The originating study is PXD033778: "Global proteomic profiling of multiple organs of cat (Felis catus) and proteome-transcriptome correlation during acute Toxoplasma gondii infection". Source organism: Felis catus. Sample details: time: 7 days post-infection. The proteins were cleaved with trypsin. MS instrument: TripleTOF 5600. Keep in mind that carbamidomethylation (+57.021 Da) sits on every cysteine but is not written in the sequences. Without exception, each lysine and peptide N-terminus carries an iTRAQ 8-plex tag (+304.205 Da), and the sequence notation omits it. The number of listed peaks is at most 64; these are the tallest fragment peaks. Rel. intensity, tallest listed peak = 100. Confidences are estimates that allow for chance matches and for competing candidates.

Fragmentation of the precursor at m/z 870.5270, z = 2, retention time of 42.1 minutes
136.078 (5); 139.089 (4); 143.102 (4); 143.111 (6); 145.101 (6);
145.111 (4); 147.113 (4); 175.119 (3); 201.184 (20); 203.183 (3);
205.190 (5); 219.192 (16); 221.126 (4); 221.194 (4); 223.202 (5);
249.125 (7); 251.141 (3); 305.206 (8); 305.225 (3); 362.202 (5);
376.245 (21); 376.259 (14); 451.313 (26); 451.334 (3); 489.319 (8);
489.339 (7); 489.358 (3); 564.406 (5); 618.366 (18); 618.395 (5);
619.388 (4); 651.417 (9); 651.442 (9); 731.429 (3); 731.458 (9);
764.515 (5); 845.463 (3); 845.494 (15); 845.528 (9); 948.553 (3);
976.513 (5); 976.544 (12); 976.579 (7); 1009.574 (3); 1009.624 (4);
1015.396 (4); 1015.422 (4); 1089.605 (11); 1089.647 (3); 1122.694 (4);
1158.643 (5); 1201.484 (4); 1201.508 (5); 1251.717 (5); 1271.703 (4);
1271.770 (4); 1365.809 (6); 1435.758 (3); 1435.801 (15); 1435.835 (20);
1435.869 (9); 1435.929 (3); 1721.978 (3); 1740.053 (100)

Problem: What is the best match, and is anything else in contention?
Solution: ALELNMISLK
ID confidence: 99%

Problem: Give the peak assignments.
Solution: 1740.053 [parent+], 451.313 [y1+], 376.245 [b1+], 618.366 [b3+], 845.494 [b5+], 976.544 [b6+], 731.458 [b4+], 651.442 [y3+], 489.339 [b2+], 564.406 [y2+], 1251.717 [y8+], 764.515 [y4+], 1158.643 [b8-H2O+], 1122.694 [y7+], 1089.647 [b7+]

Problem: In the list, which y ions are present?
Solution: y1, y2, y3, y4, y7 and y8.

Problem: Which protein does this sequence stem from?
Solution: Phosphoserine aminotransferase (PSAT1, A0ABI7Y154), residues 324 to 333.

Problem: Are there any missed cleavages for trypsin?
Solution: No missed sites.